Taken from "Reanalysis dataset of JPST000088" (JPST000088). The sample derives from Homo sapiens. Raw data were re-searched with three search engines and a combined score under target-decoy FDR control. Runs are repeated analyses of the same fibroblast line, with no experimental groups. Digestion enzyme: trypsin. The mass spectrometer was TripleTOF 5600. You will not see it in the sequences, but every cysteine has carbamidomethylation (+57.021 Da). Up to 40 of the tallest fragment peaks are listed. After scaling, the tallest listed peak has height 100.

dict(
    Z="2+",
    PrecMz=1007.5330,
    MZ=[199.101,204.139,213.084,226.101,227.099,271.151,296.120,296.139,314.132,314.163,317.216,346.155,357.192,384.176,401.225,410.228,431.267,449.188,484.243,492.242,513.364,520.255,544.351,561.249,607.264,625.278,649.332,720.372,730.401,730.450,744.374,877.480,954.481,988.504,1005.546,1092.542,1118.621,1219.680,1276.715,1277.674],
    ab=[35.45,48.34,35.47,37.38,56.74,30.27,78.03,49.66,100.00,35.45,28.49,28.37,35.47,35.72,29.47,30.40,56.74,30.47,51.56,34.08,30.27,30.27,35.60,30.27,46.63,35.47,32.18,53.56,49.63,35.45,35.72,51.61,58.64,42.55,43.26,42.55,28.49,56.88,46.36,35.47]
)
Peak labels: 204.139 y2, 317.216 y3, 431.267 y4, 484.243 internal PESLG, 544.351 y5, 607.264 b6-H2O, 625.278 b6, 720.372 b7-H2O, 730.401 y7, 877.480 y8, 988.504 y9-NH3, 1005.546 y9, 1118.621 y10, 1219.680 y11, 1276.715 y12
Call: (pyro)-QLSPESLGTLQFGELNLGK
Certainty: 0.99
Molecular formula: C90H144N22O30 | Monoisotopic mass: 2013.0419 Da | Precursor mass error: +4.8 ppm | Backbone bonds with an ion: 11 of 18 | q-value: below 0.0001 | Protein match: Microtubule-associated protein 1A (MAP1A, P78559) | Organism: Homo sapiens | Neutral mass: 2013.051 Da | Residues whose order the peaks leave open: Q1-S6, G13-E14, G18-K19